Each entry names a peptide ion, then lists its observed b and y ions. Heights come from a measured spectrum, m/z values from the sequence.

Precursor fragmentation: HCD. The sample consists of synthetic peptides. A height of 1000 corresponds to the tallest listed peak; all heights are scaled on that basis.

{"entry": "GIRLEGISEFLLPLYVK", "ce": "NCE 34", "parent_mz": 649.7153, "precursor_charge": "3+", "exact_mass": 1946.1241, "ions": {"147.1128": [90, "y1"],"171.1128": [20, "b2"],"246.1812": [90, "y2"],"310.1943": [100, "y5++"],"327.2139": [40, "b3"],"366.7364": [20, "y6++"],"370.2267": [10, "b7++"],"409.2445": [210, "y3"],"413.7427": [40, "b8++"],"440.2980": [20, "b4"],"478.2640": [50, "b9++"],"522.3286": [60, "y4"],"551.7982": [20, "b10++"],"569.3406": [110, "b5"],"619.3813": [1000, "y5"],"626.3621": [220, "b6"],"732.4655": [450, "y6"],"739.4461": [250, "b7"],"826.4781": [110, "b8"],"845.5495": [210, "y7"],"955.5208": [530, "b9"],"992.6179": [120, "y8"],"1102.5891": [250, "b10"],"1121.6605": [20, "y9"],"1208.6925": [20, "y10"],"1215.6732": [110, "b11"],"1328.7573": [20, "b12"]}}

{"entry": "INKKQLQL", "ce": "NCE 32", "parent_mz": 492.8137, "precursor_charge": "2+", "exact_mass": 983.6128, "ions": {"132.1019": [320, "y1"],"228.1343": [330, "b2"],"260.1605": [200, "y2"],"306.6950": [90, "b5++"],"363.2371": [170, "b6++"],"379.2502": [190, "y6++"],"427.2664": [210, "b7++"],"436.2716": [1000, "y7++"],"612.3828": [510, "b5"],"629.3981": [420, "y5"],"725.4669": [260, "b6"],"757.4930": [590, "y6"],"853.5254": [140, "b7"],"871.5359": [460, "y7"]}}

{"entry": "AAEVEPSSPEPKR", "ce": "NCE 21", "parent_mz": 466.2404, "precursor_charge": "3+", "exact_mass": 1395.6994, "ions": {"143.0815": [310, "b2"],"272.1241": [210, "b3"],"313.6847": [30, "y5++"],"357.2007": [20, "y6++"],"371.1925": [80, "b4"],"400.2667": [20, "y3"],"400.7167": [20, "y7++"],"449.2431": [1000, "y8++"],"500.2351": [60, "b5"],"513.7643": [420, "y9++"],"563.2986": [570, "y10++"],"626.3621": [50, "y5"],"627.8199": [780, "y11++"],"663.3384": [110, "y12++"],"713.3940": [20, "y6"],"800.4261": [10, "y7"],"897.4789": [70, "y8"]}}

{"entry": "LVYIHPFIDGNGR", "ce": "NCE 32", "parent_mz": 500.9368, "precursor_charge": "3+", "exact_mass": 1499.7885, "ions": {"175.1190": [20, "y1"],"213.1598": [120, "b2"],"376.2231": [20, "b3"],"403.2048": [190, "y4"],"438.2221": [130, "y8++"],"506.7516": [260, "y9++"],"518.2318": [80, "y5"],"563.2936": [20, "y10++"],"631.3158": [100, "y6"],"644.8253": [170, "y11++"],"694.3595": [110, "y12++"],"778.3842": [110, "y7"],"875.4370": [1000, "y8"],"1012.4959": [80, "y9"]}}